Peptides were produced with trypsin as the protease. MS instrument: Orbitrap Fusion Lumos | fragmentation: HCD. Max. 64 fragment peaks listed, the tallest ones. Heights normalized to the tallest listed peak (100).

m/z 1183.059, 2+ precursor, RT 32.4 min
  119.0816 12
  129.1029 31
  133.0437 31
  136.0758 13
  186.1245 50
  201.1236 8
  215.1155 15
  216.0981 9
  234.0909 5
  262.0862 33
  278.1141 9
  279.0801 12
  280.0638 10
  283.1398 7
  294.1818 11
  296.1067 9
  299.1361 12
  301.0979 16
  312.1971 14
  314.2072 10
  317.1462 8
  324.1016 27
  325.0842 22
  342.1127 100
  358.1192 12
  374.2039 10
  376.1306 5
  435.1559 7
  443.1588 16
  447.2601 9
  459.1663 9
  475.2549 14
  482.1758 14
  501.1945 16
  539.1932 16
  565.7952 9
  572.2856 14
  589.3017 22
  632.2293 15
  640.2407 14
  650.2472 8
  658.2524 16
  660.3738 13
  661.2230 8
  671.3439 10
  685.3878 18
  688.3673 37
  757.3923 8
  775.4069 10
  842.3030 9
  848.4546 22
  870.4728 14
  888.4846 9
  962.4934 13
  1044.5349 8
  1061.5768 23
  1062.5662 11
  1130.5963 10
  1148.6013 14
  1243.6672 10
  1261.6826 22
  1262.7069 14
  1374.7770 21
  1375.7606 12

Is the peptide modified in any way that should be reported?
Yes. To report: carbamidomethylation on C21.

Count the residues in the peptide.
Number of residues: 22.

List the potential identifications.
1) STGKPTLYNVSLIMSDTGGTC[+57.0215]Y, 99%

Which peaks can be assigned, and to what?
133.0437 immonium C(cam)
136.0758 immonium Y
216.0981 internal TGG
314.2072 internal SLI
317.1462 internal TGGT
324.1016 y2-H2O
342.1127 y2
374.2039 b4
376.1306 internal GGTC[+57.0215]
435.1559 internal MSDT
443.1588 y3
475.2549 internal PTLY
482.1758 y4-H2O
539.1932 y5-H2O
565.7952 b11-H2O(2+)
589.3017 internal PTLYN
640.2407 y6-H2O
658.2524 y6
685.3878 b7
688.3673 internal PTLYNV
842.3030 y8-H2O
848.4546 b8
962.4934 b9
1044.5349 b10-NH3
1061.5768 b10
1130.5963 b11-H2O
1148.6013 b11
1243.6672 b12-H2O
1261.6826 b12
1374.7770 b13

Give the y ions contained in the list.
y2, y3 and y6.

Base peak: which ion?
It is y2 at m/z 342.1127: the last 2 residues (CY), charge 1+.

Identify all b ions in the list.
b4, b7, b8, b9, b10, b11, b12 and b13.

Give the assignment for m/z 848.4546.
m/z 848.4546 = b8; the first 8 residues (STGKPTLY), charge 1+.